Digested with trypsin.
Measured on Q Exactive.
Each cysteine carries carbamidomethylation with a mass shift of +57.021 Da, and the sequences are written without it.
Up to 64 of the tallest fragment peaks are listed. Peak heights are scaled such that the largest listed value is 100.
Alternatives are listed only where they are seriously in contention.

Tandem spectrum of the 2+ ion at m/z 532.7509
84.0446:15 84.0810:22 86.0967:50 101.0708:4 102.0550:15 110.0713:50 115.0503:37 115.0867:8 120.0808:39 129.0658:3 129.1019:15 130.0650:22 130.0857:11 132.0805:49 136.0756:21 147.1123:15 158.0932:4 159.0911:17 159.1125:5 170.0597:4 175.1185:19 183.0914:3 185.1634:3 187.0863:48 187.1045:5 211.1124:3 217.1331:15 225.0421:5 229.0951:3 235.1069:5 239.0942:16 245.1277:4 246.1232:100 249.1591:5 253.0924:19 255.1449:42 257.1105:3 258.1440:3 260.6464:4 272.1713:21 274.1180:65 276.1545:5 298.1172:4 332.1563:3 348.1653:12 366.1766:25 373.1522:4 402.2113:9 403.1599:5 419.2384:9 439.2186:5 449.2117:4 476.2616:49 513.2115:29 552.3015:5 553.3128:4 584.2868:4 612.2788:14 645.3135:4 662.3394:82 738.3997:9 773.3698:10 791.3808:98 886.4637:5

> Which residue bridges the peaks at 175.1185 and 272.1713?
Delta = 97.0528; match: proline (P) (residue mass 97.0528).

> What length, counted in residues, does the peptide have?
Length: 8 residues.

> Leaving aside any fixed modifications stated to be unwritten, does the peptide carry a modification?
No modification to report.

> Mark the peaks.
y1 +R at 175.1185, y2 +P at 272.1713, y3 +F at 419.2384, y4 +G at 476.2616, y5 +W at 662.3394, y6 +E at 791.3808, b2 +SW at 274.1180, b3 +E at 403.1599, y1-NH3 at 158.0932, y2-NH3 at 255.1449, y3-NH3 at 402.2113, y5-NH3 at 645.3135, y6-H2O at 773.3698, a2 at 246.1232, int(FP-CO) at 217.1331, int(FP) at 245.1277, int(EWG) at 373.1522, immonium E-H2O at 84.0446, immonium E at 102.0550, immonium F at 120.0808, immonium W at 159.0911

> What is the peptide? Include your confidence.
SWEWGFPR (confident, 99%)

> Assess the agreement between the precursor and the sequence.
Calculation gives m/z 532.7511, hence an error of -0.3 ppm.

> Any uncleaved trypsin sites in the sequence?
It has none.

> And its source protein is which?
Non-lysosomal glucosylceramidase (MEDL_4566, A0A8S3Q1Q2), residues 138 to 145.

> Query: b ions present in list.
b2 and b3.